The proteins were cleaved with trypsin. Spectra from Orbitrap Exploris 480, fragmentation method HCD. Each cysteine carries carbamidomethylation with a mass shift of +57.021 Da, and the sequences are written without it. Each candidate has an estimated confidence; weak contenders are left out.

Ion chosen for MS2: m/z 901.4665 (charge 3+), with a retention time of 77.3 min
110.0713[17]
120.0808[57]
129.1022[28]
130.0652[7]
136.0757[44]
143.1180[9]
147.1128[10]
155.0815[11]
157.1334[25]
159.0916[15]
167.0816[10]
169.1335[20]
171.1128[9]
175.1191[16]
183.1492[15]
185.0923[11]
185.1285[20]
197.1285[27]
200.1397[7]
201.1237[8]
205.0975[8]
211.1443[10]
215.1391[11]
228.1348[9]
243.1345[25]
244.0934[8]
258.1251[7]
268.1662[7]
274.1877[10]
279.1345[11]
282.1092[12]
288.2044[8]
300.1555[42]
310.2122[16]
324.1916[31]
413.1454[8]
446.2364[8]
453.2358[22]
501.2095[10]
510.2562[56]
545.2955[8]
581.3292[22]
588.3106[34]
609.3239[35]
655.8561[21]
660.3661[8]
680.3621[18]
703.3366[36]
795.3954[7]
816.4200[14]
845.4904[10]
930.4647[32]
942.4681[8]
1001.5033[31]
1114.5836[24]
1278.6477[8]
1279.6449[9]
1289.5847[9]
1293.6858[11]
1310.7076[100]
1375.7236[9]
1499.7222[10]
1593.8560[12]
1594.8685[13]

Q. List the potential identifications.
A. [Gln->pyro-Glu]-QVLEGVAWQDPSVPVLANIDGQEVR
ID confidence: near certain

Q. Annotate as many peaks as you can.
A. 175.1191 is y1; 274.1877 is y2; 588.3106 is y5; 703.3366 is y6; 816.4200 is y7; 930.4647 is y8; 1001.5033 is y9; 1114.5836 is y10; 1310.7076 is y12; 655.8561 is y12^2; 1593.8560 is y15; 324.1916 is b3; 453.2358 is b4; 510.2562 is b5; 609.3239 is b6; 680.3621 is b7; 1293.6858 is y12-17; 581.3292 is a6; 143.1180 is internal VA-28; 157.1334 is internal LA-28; 167.0816 is internal PS-18; 169.1335 is internal VP-28; 171.1128 is internal VA; 185.0923 is internal PS; 185.1285 is internal LA; 197.1285 is internal VP; 200.1397 is internal NI-28; 215.1391 is internal LE-28; 228.1348 is internal NI; 243.1345 is internal LE; 244.0934 is internal QD; 258.1251 is internal AW; 300.1555 is internal LEG; 310.2122 is internal PVL; 501.2095 is internal AWQD; 159.0916 is imm(W); 1594.8685 is y15+i